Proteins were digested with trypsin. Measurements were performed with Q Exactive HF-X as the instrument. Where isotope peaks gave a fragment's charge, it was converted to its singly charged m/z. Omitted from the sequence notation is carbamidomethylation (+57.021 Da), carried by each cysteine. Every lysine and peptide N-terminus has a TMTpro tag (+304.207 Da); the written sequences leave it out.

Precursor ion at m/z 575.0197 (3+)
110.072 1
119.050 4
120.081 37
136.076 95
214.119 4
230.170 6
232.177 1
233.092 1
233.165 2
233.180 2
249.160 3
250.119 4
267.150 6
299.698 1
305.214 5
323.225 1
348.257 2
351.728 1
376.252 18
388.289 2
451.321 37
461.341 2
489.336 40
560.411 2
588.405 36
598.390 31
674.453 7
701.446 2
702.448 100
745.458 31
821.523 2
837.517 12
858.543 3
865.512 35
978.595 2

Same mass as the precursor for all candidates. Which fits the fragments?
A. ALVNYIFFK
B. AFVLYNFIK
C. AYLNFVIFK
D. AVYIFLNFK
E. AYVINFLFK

Pick A, ALVNYIFFK.

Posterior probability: 99%
Annotation: 120.081 -> imm. F, 136.076 -> imm. Y, 214.119 -> internal VN, 299.698 -> y2++, 305.214 -> whole tag, 348.257 -> a1, 376.252 -> b1, 451.321 -> y1, 461.341 -> a2, 489.336 -> b2, 560.411 -> a3, 588.405 -> b3, 598.390 -> y2, 674.453 -> a4, 702.448 -> b4, 745.458 -> y3, 837.517 -> a5, 858.543 -> y4, 865.512 -> b5, 978.595 -> b6